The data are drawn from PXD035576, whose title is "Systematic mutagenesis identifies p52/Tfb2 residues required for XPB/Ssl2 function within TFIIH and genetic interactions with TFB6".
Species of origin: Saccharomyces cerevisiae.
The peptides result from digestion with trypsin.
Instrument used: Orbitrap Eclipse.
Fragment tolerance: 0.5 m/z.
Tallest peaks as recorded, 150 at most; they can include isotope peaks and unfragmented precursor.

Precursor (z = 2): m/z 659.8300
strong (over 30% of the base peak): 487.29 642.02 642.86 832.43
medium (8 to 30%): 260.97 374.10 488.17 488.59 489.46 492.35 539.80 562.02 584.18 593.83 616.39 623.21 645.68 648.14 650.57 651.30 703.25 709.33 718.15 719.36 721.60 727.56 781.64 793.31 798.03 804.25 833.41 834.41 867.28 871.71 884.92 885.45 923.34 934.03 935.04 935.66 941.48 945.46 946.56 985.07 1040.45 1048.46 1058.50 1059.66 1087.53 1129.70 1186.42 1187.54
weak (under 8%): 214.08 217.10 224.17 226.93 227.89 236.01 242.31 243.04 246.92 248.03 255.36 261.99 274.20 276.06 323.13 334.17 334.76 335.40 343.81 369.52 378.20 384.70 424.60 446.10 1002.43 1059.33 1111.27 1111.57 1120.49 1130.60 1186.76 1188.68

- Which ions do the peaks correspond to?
  243.04 y3-H2O
260.97 y3
374.10 y4
378.20 b3
487.29 y5
616.39 y6
703.25 b6
832.43 b7
833.41 b7 isotope
941.48 y9
945.46 b8
946.56 b8 isotope
1040.45 b9-H2O
1058.50 b9
1059.33 b9 isotope
1111.57 b10-H2O
1129.70 b10
1130.60 b10 isotope

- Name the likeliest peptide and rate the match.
  ETFPDLEIIAGN (99%)

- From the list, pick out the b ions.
  b3, b6, b7, b8, b9 and b10.

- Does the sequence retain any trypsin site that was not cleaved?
  No, none.

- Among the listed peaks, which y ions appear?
  y3, y4, y5, y6 and y9.

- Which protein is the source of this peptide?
  Putative inosine-5'-monophosphate dehydrogenase 1 (IMD1, P39567), residues 296 to 307 (other genes whose proteins hold it: 2).